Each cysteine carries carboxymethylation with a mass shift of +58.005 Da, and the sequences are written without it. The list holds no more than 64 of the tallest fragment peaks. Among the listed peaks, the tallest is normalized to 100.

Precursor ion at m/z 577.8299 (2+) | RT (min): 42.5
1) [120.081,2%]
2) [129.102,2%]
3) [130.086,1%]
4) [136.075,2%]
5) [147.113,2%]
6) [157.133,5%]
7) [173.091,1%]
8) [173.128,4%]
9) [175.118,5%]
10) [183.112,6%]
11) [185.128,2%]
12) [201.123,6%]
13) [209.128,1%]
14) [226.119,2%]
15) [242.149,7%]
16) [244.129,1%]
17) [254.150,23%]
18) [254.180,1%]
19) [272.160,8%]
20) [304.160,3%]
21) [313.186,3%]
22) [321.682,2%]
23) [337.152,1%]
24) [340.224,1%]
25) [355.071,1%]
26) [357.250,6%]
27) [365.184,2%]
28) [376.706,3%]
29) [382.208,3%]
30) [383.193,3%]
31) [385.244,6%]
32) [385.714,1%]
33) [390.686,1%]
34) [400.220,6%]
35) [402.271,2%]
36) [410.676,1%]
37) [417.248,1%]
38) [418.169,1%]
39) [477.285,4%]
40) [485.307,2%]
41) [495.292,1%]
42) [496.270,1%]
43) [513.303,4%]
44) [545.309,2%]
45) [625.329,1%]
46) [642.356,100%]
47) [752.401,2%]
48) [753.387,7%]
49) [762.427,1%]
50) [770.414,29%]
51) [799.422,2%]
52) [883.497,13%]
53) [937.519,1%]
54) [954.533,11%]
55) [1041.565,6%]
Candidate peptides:
1. LSALQPQIER - confident
Mods: none | Molecular formula: C50H87N15O16 | Theoretical neutral mass: 1153.6455 Da | Precursor error: -0.2 ppm | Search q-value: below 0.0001 | Neutral mass: 1153.645 Da | Order not shown by the fragments: none
Matched peaks: internal AL-CO 157.133 | a2 173.128 | y1 175.118 | b2-H2O 183.112 | internal AL 185.128 | b2 201.123 | internal QP 226.119 | internal LQ 242.149 | b3-H2O 254.150 | b3 272.160 | y2 304.160 | internal ALQ 313.186 | y5++ 321.682 | a4 357.250 | y6-H2O++ 376.706 | b4 385.244 | y6++ 385.714 | y3-NH3 400.220 | y3 417.248 | a5 485.307 | b5-H2O 495.292 | b5-NH3 496.270 | b5 513.303 | y4 545.309 | y5-NH3 625.329 | y5 642.356 | y6-H2O 752.401 | y6-NH3 753.387 | y6 770.414 | y7 883.497 | y8-NH3 937.519 | y8 954.533 | y9 1041.565

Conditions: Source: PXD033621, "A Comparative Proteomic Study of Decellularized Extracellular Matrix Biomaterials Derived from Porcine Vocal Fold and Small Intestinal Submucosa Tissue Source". The sample is from Sus scrofa. The enzyme used for digestion was trypsin. Instrument = Orbitrap Fusion.